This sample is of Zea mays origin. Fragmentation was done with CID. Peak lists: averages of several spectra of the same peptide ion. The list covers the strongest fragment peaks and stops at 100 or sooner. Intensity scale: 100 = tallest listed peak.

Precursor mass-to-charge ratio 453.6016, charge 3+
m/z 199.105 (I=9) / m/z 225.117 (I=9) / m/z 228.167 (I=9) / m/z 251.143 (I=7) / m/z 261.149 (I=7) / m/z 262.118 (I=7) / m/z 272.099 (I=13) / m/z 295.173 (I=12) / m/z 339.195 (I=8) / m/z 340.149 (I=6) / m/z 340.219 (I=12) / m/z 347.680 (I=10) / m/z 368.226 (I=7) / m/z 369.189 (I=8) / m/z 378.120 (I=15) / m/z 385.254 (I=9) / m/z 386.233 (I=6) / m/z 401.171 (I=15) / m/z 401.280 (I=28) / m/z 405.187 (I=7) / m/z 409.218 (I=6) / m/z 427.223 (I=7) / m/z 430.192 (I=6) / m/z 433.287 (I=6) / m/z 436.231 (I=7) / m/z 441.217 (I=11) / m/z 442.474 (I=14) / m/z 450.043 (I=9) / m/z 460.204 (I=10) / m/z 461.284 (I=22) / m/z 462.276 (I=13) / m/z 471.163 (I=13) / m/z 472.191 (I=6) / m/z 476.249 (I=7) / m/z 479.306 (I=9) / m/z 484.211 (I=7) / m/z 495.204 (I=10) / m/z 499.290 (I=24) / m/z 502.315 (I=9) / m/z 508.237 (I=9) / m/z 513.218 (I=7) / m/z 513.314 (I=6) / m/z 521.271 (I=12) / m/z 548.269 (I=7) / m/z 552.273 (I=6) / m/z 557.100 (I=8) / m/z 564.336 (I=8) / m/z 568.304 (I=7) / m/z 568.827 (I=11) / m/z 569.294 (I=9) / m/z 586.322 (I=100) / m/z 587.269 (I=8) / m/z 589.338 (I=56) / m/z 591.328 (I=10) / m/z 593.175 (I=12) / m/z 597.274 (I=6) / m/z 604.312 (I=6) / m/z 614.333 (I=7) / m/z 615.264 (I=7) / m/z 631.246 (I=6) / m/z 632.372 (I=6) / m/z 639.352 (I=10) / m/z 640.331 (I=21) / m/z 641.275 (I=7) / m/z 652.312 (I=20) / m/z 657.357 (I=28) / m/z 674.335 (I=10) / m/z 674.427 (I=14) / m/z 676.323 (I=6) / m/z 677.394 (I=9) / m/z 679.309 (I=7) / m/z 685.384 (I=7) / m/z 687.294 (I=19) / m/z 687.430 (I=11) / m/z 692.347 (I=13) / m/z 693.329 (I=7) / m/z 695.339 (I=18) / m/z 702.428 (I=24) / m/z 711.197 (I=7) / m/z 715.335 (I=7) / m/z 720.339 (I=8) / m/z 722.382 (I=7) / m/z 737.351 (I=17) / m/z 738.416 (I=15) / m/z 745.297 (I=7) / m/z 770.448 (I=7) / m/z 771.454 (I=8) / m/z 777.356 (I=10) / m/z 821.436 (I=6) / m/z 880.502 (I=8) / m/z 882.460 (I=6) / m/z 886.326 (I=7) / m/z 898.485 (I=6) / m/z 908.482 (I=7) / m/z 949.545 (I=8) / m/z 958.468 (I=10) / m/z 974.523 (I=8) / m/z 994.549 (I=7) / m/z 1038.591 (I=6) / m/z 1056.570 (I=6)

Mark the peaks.
251.14: b2 | 295.17: b5(2+) | 339.20: int. PLQ | 368.23: y3-17 | 385.25: y3 | 433.29: a4 | 461.28: b4 | 476.25: int. HPLQ | 499.29: y4 | 568.30: y5-18 | 569.29: y5-17 | 586.32: y5 | 589.34: b5 | 614.33: y11-18(2+) | 639.35: y6-18 | 640.33: y6-17 | 657.36: y6 | 674.43: a6 | 685.38: b6-17 | 702.43: b6 | 770.45: y7 | 880.50: y8-18 | 898.49: y8 | 974.52: b9 | 994.55: y9-17

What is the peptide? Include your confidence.
IHPLQIASNLPR - 99%

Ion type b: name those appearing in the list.
b2, b4, b5, b6 and b9.

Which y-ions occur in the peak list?
y3, y4, y5, y6, y7 and y8.

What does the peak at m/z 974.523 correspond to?
m/z 974.523 is b9: the first 9 residues (IHPLQIASN), charge 1+.